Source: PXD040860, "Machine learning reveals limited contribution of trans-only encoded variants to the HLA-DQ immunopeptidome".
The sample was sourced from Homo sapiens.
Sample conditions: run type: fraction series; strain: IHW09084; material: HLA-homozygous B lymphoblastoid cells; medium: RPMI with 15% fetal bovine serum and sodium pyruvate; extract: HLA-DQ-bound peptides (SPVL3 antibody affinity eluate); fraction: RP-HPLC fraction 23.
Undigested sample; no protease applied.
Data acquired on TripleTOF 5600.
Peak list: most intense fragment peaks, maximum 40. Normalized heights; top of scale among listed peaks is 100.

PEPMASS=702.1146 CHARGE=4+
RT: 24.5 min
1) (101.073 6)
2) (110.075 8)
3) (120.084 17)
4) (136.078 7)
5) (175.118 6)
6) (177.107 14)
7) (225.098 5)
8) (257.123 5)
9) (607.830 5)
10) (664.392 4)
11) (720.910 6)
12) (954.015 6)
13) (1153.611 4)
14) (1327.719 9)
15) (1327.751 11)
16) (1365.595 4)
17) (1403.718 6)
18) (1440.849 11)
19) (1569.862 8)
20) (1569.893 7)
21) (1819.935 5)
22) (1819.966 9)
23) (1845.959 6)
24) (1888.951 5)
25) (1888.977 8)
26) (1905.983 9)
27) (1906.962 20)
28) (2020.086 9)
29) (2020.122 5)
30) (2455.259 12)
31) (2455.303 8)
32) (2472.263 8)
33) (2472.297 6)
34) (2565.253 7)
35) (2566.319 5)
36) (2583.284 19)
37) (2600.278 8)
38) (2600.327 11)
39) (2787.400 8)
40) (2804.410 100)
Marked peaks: 136.078: imm Y | 175.118: y1 | 607.830: y9^2 | 664.392: y10^2 | 720.910: y11^2 | 954.015: y15^2 | 1327.751: y10 | 1365.595: b12 | 1440.849: y11 | 1569.893: y12 | 1819.966: y14 | 1888.977: y15-H2O | 2020.086: y16 | 2455.303: y20-H2O | 2583.284: y21-H2O
Match: GFQQTSHLSSYEIITPWRLTRER
Confidence in the match: fairly high, 90%
Other contenders: none close
Explained intensity: 29%
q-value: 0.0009
Protein's organism: Homo sapiens
Order not fixed by the main ion series: G1-H7, S10-Y11, T15-E22